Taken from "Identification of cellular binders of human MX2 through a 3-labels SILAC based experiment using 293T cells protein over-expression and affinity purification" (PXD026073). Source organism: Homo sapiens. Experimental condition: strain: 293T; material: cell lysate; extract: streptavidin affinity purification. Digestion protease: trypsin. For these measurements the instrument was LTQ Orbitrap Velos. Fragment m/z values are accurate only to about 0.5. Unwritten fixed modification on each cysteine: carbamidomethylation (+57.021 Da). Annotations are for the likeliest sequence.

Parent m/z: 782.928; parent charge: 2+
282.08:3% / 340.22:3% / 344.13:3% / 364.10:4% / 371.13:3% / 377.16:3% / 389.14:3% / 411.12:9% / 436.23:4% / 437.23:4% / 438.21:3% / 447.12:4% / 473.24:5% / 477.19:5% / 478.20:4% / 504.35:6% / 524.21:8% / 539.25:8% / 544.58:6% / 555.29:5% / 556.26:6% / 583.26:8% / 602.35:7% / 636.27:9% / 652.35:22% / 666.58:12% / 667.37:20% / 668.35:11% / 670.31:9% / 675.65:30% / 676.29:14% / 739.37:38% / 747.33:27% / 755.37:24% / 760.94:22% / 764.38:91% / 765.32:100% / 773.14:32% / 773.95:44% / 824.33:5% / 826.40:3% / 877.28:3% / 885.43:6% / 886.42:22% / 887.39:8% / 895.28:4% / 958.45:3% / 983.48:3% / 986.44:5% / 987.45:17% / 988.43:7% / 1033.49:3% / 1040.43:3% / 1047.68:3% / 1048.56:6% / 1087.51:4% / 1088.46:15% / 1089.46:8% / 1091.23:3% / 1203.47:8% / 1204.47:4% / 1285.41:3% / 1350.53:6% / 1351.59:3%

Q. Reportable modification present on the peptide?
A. Yes, the peptide carries a SILAC label on K13 and a SILAC label on K14.

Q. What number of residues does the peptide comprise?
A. Number of residues: 14.

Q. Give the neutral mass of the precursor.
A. Mass (neutral) 1563.841 Da, computed as (m/z − 1.00728) × 2.

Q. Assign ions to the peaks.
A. 340.22 -> y3, 555.29 -> y5, 652.35 -> y6, 739.37 -> y7, 886.42 -> y8, 987.45 -> y9, 1088.46 -> y10, 1203.47 -> y11, 602.35 -> y11²⁺, 1350.53 -> y12, 675.65 -> y12²⁺, 477.19 -> b4, 826.40 -> b7, 344.13 -> b3-H2O, 895.28 -> b8-H2O, 885.43 -> a8, 773.95 -> precursor-H2O²⁺, 887.39 -> y8+i, 988.43 -> y9+i, 1089.46 -> y10+i, 1204.47 -> y11+i, 1351.59 -> y12+i

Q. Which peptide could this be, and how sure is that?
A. LTFDTTFSPNTGK[+4.0251]K[+4.0251]
Posterior probability: 0.99

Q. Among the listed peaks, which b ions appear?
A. b4 and b7.

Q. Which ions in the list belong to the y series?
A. y3, y5, y6, y7, y8, y9, y10, y11 and y12.